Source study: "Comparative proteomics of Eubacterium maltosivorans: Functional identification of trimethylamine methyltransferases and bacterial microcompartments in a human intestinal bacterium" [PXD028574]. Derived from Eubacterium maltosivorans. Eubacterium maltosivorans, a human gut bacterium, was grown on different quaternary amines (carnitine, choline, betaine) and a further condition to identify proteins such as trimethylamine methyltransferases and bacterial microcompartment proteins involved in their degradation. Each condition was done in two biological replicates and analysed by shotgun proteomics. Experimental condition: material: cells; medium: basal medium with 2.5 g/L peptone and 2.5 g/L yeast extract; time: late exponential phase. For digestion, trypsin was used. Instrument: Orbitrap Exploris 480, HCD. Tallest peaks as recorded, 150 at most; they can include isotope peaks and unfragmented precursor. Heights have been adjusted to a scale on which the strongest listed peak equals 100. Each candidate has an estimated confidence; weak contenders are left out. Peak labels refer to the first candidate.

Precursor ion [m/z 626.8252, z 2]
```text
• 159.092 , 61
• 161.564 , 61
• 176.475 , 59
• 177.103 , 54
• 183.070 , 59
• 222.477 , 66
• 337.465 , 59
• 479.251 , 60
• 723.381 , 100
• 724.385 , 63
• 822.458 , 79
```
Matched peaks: 723.381: y7; 822.458: y8 +V; 724.385: y7 13C
Putative peptide: MGELVLMGGAFK, toss-up, 60%
Measured neutral mass: 1251.636 Da